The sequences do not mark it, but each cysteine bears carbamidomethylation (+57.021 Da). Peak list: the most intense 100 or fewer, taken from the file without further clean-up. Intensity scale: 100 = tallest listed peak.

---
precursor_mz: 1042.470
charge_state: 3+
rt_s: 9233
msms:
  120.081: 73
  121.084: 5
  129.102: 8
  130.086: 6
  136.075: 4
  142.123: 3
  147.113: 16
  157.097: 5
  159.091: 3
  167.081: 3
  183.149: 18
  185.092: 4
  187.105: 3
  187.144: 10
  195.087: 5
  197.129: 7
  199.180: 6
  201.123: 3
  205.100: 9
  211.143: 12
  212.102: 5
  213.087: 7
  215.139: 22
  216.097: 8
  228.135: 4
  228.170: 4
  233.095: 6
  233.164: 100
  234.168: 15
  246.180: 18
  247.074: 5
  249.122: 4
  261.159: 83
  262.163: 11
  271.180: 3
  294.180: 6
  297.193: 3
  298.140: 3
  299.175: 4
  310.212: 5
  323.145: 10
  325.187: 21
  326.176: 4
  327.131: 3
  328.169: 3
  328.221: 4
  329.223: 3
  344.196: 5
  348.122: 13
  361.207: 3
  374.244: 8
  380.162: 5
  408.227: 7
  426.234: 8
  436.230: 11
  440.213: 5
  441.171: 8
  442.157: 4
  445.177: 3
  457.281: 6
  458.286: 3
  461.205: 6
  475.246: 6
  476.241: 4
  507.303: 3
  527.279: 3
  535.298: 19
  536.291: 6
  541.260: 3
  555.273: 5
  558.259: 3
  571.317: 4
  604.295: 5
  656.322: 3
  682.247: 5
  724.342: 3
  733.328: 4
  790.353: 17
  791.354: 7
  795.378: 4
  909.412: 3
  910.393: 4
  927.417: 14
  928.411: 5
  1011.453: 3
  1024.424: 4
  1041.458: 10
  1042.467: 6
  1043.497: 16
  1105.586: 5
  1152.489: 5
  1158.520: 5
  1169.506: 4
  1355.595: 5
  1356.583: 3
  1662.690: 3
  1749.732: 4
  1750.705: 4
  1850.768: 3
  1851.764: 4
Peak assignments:
147.113  y1
246.180  y2
361.207  y3
475.246  y4
604.295  y5
733.328  y6
790.353  y7
927.417  y8
1169.506  y10
1355.595  y11
1662.690  y13
1749.732  y14
1850.768  y15
261.159  b2
374.244  b3
129.102  y1-H2O
130.086  y1-NH3
228.170  y2-H2O
909.412  y8-H2O
910.393  y8-NH3
1024.424  y9-NH3
1152.489  y10-NH3
457.281  b4-H2O
233.164  a2
1042.467  parent^3+
183.149  internal-PL-CO
185.092  internal-DP-CO
187.144  internal-IT-CO
195.087  internal-HG
197.129  internal-IT-H2O
205.100  internal-TM-CO
211.143  internal-PL
213.087  internal-DP
215.139  internal-IT
216.097  internal-NT
228.135  internal-LN
233.095  internal-TM
247.074  internal-MD
310.212  internal-LIT-H2O
325.187  internal-PLN
328.221  internal-LIT
348.122  internal-TMD
426.234  internal-PLNT
440.213  internal-DPLN
461.205  internal-ITMD
555.273  internal-PLNTE
656.322  internal-PLNTET
120.081  immonium F
159.091  immonium W
121.084  immonium F isotope
234.168  a2 isotope
262.163  b2 isotope
458.286  b4-H2O isotope
791.354  y7 isotope
1851.764  y15 isotope
Interpretation: FLITMDPLNTETSCFWQNHGEENDVK
Reliability: near certain
Calculated monoisotopic mass: 3124.3906 Da
Intensity explained: 74%
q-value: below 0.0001
Protein match: Formate dehydrogenase-O, major subunit (fdoG, B4F0S4)
Measured neutral mass: 3124.388 Da
Residues whose order the peaks leave open: F1-L2, T4-E11, C14-F15, Q17-N18

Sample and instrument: Organisms in this study: Candida albicans and Proteus mirabilis HI4320. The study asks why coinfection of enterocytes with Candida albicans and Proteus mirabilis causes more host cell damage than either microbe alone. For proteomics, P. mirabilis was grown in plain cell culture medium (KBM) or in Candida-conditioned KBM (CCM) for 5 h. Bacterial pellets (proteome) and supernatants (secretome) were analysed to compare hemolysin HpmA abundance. The sample: strain: HI4320; medium: KBM cell culture medium; treatment: none (unconditioned medium); time: 5 h. Protease for the digest: trypsin. MS used: Q Exactive HF.